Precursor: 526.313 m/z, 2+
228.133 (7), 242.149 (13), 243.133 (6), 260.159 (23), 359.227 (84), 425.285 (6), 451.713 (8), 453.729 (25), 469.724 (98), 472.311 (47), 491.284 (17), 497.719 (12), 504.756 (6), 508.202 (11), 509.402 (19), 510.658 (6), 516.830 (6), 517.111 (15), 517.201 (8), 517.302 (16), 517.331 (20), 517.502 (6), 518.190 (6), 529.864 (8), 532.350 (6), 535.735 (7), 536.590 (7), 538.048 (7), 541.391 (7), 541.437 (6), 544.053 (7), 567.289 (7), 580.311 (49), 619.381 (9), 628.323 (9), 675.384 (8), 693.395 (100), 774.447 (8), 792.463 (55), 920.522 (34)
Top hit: FLTAFLVQI
Match probability: 0.99
Alternative assignments: none
PTMs: none; Elemental formula: C53H82N10O12; Calculated monoisotopic mass: 1050.6114 Da; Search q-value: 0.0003; Protein match: Rho GTPase-activating protein 1 (ARHGAP1, Q07960); Residues: 370-378; Residues the ladder does not order: F1-A4
Fragment annotation: b6 693.395, y3 359.227, b7 792.463, b5 580.311, y4 472.311, b8 920.522, y2 260.159, parent-H2O++ 517.302, y2-H2O 242.149, y5 619.381, b7-H2O 774.447, b6-H2O 675.384, int. VQ 228.133, y2-NH3 243.133

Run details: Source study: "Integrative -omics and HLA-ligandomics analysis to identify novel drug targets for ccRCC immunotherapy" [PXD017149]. The biological material was derived from Homo sapiens. Conditions of this sample: material: tumor tissue; clinical group: clear cell renal cell carcinoma; extract: HLA class I peptides (W6/32 immunoprecipitation). Take into account that no protease digestion was applied to these peptides. Instrument used: LTQ Orbitrap. Fragmentation used: CID.